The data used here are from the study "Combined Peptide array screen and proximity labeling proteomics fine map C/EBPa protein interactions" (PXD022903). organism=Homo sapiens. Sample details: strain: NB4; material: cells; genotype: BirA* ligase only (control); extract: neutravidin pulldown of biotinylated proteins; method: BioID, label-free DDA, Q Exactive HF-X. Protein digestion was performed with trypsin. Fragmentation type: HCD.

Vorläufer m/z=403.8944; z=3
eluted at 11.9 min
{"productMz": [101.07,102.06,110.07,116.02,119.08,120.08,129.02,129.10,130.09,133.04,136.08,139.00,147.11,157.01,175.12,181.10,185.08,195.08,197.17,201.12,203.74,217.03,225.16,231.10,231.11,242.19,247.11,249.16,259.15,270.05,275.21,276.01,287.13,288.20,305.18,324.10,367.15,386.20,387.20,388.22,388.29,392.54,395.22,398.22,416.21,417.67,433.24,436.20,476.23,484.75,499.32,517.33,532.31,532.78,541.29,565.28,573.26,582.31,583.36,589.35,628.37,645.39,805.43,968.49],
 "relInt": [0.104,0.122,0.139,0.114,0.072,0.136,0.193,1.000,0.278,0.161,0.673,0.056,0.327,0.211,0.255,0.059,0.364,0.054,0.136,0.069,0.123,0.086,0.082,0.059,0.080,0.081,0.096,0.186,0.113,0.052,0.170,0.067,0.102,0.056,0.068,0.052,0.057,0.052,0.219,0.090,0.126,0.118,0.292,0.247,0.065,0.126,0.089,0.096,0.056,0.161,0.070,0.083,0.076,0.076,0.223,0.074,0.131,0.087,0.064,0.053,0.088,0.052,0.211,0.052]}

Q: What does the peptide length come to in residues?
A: It contains 9 residues.

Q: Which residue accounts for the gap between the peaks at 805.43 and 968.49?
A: The gap equals 163.06 and corresponds to tyrosine (Y), which has a residue mass of 163.06.

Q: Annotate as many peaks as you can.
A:
y1	147.11
y2	275.21
y3	388.29
y4	517.33
y5	645.39
y6	805.43
y7	968.49
y7(2+)	484.75
y8(2+)	541.29
b2	242.19
b4	565.28
y1-18	129.10
y1-17	130.09
y4-18	499.32
y5-17	628.37
y7-17(2+)	476.23
y8-17(2+)	532.78
b2-17	225.16
b3-17	388.22
p-17(3+)	398.22
imm(Q)	101.07
imm(E)	102.06
imm(C(cam))	133.04
imm(Y)	136.08

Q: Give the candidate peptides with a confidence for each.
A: KLYC[Carbamidomethyl]QELKK, high, 99%

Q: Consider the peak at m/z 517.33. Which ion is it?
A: m/z 517.33 is due to y4, that is, the last 4 residues (ELKK), charge 1+.

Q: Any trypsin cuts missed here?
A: 2 in total, after K1 and K8.

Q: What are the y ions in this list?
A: y1, y2, y3, y4, y5, y6, y7 and y8.

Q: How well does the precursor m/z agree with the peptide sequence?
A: Using the theoretical m/z of 403.8935, one obtains an error of +2.2 ppm.